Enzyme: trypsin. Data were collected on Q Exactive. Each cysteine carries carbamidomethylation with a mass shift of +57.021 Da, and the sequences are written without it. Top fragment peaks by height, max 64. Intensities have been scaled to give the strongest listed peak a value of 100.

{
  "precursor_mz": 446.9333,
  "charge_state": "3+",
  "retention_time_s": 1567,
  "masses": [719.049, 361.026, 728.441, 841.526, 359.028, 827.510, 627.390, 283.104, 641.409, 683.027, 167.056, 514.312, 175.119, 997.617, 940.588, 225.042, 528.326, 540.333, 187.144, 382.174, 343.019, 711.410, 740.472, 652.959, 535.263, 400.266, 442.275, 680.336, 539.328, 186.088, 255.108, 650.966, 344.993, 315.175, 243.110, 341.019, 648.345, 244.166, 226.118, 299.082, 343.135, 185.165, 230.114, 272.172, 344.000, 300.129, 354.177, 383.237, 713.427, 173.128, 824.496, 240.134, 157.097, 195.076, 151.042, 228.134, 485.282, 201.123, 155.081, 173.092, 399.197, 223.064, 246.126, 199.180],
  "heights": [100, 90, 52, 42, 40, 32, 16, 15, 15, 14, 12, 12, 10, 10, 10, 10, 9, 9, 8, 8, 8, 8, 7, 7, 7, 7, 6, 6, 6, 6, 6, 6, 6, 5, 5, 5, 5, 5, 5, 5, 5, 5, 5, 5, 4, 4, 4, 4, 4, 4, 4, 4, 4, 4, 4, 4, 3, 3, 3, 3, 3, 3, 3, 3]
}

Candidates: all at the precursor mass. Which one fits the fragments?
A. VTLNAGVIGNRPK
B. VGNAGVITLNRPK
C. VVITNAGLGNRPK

Option: B; peptide: VGNAGVITLNRPK. b and y ions matched in the spectrum: 4 for A, 10 for B and 3 for C.

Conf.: 0.99
Interpreted peaks:
ion	m/z
b2+	157.097
internal AGV	228.134
internal GNA	243.110
y2+	244.166
internal GNAG	300.129
b5-NH3+	382.174
y3-NH3+	383.237
b5+	399.197
y3+	400.266
internal TLNR	485.282
y4+	514.312
y5+	627.390
y6-NH3+	711.410
y6+	728.441
y7-NH3+	824.496
y7+	841.526
y8+	940.588
y9+	997.617